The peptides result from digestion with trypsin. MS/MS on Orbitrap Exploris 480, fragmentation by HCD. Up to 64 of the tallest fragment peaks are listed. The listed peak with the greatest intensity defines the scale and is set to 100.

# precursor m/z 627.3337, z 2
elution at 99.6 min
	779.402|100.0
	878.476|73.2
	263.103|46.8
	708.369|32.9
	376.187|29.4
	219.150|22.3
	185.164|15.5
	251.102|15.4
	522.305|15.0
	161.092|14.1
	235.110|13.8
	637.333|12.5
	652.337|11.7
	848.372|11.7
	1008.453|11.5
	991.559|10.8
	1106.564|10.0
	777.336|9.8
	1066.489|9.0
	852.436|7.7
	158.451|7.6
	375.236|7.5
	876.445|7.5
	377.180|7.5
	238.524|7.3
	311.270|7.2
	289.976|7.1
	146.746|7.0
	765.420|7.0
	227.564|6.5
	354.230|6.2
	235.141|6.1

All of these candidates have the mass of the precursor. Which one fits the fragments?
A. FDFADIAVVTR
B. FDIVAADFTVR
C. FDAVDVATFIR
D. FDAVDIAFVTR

B: FDIVAADFTVR. Count of matched b and y ions: 4 for A, 9 for B, 3 for C and 5 for D.

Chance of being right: 0.90
Marked peaks: {"779.402": "y7", "878.476": "y8", "263.103": "b2", "708.369": "y6", "376.187": "b3", "522.305": "y4", "235.110": "a2", "637.333": "y5", "991.559": "y9", "375.236": "y3"}